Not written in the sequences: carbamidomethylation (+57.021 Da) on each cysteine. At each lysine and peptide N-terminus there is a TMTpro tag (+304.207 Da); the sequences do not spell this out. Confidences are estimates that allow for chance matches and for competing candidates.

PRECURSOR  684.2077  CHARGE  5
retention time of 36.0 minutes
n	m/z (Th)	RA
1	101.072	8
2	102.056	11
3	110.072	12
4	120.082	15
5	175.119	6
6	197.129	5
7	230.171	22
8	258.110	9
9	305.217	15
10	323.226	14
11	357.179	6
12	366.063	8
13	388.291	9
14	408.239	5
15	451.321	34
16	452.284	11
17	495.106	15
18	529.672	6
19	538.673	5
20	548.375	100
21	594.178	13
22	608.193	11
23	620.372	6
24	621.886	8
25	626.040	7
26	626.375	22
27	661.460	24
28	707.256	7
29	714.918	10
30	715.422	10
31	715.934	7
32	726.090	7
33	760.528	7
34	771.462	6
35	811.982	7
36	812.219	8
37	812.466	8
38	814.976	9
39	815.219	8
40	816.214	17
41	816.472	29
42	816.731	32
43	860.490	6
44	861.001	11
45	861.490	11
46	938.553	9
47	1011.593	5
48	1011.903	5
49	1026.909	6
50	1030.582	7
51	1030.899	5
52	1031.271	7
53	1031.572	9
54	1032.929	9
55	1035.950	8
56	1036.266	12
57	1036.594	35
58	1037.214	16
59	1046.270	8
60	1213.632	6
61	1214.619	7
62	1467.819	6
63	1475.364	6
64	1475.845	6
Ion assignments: 451.321 = y1+; 621.886 = y5++; 714.918 = y7++; 771.462 = y8++; 408.239 = b4++; 538.673 = b9+++; 938.553 = b11++; 626.040 = b11+++; 101.072 = imm. Q; 102.056 = imm. E; 120.082 = imm. F; 305.217 = intact tag; 715.422 = y7++ 13C
First choice: QRPEGIKPVFDLGETEEKK (highly likely)
Calculated mass: 3415.9821 Da | Mass error: +5.8 ppm | Bonds covered: 6 of 18 | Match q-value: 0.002

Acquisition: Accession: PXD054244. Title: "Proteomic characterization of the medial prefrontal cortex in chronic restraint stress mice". Sample species: Mus musculus. Conditions of this sample: material: medial prefrontal cortex. Peptides were generated by digestion with trypsin. Run on Orbitrap Fusion Lumos.